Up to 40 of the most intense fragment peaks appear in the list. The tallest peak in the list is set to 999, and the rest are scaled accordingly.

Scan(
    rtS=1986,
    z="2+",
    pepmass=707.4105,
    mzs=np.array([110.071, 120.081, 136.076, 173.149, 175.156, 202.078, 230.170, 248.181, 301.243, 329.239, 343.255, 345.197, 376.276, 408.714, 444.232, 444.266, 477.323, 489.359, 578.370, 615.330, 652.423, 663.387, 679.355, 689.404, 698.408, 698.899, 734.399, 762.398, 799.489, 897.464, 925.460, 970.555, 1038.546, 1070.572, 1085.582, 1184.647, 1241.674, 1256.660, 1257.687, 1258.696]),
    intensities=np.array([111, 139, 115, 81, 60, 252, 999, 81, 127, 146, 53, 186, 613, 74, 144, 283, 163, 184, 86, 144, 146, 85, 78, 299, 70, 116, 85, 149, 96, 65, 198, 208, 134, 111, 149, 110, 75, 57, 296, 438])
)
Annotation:
mz,ion
120.081,F immonium
136.076,Y immonium
230.170,cleaved tag
301.243,a1
329.239,b1
376.276,y1
444.266,b2
489.359,y2
615.330,b4
652.423,y3
698.408,precursor-H2O++
698.899,precursor-NH3++
734.399,a5
762.398,b5
799.489,y4
897.464,a6
925.460,b6
970.555,y6
1038.546,b7
1085.582,y7
Top hit: (tmt)-VDGNFYLK(tmt)
Confidence: 99%
Modified residues: a TMT 6/10/11-plex tag on the N-terminus and a TMT 6/10/11-plex tag on K8
Molecular formula: C61[13C]8H106N12[15N]2O17
Calculated mass: 1412.8069 Da
Intensity explained: 59%
Backbone bonds with an ion: 6 of 7
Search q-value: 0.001

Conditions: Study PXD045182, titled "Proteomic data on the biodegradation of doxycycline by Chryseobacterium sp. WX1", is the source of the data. The sample originates from Chryseobacterium sp. P567. Sample details: strain: WX1; material: cells; time: 24 h; medium: doxycycline degradation medium. Digested with trypsin. Instrument and fragmentation method: Orbitrap Exploris 480, HCD.